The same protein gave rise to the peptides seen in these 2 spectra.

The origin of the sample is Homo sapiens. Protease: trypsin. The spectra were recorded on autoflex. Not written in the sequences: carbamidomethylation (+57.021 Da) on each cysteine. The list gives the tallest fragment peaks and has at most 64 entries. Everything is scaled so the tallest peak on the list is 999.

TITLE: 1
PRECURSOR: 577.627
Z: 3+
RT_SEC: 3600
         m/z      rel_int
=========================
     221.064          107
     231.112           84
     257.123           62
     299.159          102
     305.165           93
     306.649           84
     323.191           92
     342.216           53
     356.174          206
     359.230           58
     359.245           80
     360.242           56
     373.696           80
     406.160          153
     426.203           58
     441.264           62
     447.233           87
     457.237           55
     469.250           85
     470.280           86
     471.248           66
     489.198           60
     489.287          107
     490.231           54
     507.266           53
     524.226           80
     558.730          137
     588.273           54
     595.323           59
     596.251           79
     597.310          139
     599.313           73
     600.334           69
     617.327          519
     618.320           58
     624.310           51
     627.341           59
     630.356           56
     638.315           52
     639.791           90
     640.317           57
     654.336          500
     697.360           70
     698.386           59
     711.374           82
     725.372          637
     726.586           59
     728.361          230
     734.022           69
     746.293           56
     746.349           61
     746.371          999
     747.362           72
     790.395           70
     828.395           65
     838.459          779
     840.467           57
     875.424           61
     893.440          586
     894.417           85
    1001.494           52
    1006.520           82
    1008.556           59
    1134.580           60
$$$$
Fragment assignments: {"746.371": "y6", "838.459": "b8", "725.372": "b7", "893.440": "y7", "617.327": "y5", "654.336": "b6", "728.361": "y6-H2O", "356.174": "b3", "406.160": "int FEE", "597.310": "b5", "299.159": "b5²⁺", "470.280": "y4-H2O", "469.250": "b4", "1006.520": "y8", "359.245": "y3", "599.313": "y5-H2O", "471.248": "y4-NH3", "257.123": "int QGA", "441.264": "a4", "875.424": "y7-H2O", "1134.580": "y10", "342.216": "y3-NH3"}
Ranked matches:
1. AHFLQGALFEEELAR [0.99]

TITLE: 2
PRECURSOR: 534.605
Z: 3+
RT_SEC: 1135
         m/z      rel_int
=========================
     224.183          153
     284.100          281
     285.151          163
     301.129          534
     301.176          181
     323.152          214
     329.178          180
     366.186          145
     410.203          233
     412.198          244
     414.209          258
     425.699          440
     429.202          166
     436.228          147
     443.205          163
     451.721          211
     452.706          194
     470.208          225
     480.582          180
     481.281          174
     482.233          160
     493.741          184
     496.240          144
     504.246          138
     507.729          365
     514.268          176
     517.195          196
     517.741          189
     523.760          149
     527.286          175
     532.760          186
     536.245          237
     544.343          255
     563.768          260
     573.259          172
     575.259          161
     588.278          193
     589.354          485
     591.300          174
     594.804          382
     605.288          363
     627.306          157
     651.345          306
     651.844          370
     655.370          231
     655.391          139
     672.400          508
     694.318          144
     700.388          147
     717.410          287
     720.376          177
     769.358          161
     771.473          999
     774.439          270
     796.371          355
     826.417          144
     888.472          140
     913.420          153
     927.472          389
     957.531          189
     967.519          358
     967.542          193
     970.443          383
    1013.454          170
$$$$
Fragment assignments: {"301.129": "b2", "589.354": "y5", "594.804": "y10²⁺", "651.844": "y11²⁺+i", "605.288": "b10-H2O²⁺", "651.345": "y11²⁺", "717.410": "y6", "774.439": "y7", "563.768": "b9²⁺", "414.209": "b3", "1013.454": "b8", "443.205": "b7²⁺", "436.228": "int HGQL", "700.388": "y6-NH3"}
Ranked matches:
1. YHIYNHGQLTVEK [0.99]

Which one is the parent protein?
Stabilin-1 (STAB1, Q9NY15).